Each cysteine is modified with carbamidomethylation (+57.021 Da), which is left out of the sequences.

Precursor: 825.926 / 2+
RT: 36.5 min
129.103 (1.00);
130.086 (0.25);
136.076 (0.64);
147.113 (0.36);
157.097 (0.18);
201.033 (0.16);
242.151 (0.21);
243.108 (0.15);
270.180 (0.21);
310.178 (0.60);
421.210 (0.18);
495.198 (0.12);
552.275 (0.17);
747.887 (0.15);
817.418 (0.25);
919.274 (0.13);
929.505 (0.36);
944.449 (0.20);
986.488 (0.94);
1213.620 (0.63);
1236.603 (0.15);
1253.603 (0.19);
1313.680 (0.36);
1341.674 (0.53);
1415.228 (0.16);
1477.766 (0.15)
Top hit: GVIQSERTDLNQYK
ID confidence: 0.99
Mods: none; Chemical formula: C70H115N21O25; Explained intensity: 85%; Order not shown by the fragments: G1-V2, S5-D9
Peaks accounted for: 129.10 [a2]; 130.09 [y1-NH3]; 136.08 [Imm-Y]; 147.11 [y1]; 157.10 [b2]; 242.15 [internal IQ]; 243.11 [internal NQ]; 270.18 [b3]; 310.18 [y2]; 421.21 [y3-NH3]; 552.28 [y4]; 747.89 [y12^2]; 817.42 [precursor-NH3^2]; 986.49 [b9]; 1213.62 [b11]; 1236.60 [y10-NH3]; 1253.60 [y10]; 1313.68 [a12]; 1341.67 [b12]

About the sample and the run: Peptides were generated by digestion with trypsin. The instrument was Q Exactive, and the fragmentation method was HCD.